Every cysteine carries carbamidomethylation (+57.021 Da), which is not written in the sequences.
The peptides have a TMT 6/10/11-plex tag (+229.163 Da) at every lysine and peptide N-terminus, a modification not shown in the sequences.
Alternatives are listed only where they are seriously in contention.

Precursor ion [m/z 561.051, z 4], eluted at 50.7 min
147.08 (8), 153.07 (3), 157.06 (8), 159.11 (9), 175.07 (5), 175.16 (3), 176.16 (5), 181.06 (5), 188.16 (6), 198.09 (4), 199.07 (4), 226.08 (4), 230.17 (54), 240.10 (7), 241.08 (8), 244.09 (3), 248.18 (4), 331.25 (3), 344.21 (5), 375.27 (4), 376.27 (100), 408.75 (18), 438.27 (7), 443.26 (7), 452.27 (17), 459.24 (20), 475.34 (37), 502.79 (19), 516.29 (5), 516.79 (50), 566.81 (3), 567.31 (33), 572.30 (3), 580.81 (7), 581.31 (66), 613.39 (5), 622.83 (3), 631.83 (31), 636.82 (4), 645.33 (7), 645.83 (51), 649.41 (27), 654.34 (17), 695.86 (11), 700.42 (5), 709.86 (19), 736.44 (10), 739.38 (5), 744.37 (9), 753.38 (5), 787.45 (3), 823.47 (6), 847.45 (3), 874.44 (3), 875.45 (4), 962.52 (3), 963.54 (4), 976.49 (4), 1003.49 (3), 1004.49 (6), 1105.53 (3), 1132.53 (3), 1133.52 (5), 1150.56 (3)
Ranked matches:
  NDKSEEEQSSSSVK | 0.99
Mods: only the fixed ones
Molecular formula: C84[13C]12H160N21[15N]3O36
Theoretical neutral mass: 2240.1741 Da
Bond coverage: 12 of 13
From protein: Heterogeneous nuclear ribonucleoproteins C1/C2 (HNRNPC, P07910)
Protein positions: 230-243
Species: Homo sapiens
Order taken from the database: none
Peak identities:
147.08	int SS-CO
157.06	int SS-H2O
175.07	int SS
230.17	cleaved tag
344.21	b1
376.27	y1
408.75	b3^2+
443.26	b4-H2O^2+
452.27	b4^2+
459.24	b2
475.34	y2
516.79	b5^2+
572.30	b6-H2O^2+
581.31	b6^2+
636.82	b7-H2O^2+
645.83	b7^2+
649.41	y4
709.86	b8^2+
736.44	y5
744.37	b9-H2O^2+
753.38	b9^2+
823.47	y6

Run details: Sample species: Homo sapiens. The digest was prepared with trypsin. The spectra were recorded on Q Exactive.